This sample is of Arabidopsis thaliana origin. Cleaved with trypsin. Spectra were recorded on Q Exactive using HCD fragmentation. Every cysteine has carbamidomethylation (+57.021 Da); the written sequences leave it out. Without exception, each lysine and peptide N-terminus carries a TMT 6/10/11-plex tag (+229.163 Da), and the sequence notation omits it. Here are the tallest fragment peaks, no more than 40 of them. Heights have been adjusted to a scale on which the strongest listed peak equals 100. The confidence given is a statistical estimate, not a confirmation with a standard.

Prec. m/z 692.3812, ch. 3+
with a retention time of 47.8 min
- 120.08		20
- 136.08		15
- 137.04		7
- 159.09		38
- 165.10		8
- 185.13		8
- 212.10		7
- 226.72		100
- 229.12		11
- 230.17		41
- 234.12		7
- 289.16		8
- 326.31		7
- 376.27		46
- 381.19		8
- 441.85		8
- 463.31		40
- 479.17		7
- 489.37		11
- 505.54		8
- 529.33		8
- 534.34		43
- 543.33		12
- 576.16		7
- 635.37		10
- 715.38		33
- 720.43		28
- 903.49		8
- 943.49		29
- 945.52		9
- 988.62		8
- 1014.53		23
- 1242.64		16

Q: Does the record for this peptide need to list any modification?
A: No modifications to list.

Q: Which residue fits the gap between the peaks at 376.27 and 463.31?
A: Subtraction gives 87.04, which matches the residue mass of serine (S) (87.03).

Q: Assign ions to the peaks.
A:
- y1, 376.27
- y2, 463.31
- y3, 534.34
- y4, 720.43
- b3, 543.33
- b5, 715.38
- b7, 943.49
- b8, 1014.53
- b10, 1242.64
- internal AI, 185.13
- internal DL, 229.12
- imm. W, 159.09
- tag ion, 230.17

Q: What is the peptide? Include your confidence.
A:
* ALEGDLDAIDLWASK (prob. 99%)

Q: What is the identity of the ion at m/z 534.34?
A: The ion y3 gives the peak at m/z 534.34; it corresponds to the last 3 residues (ASK), charge 1+.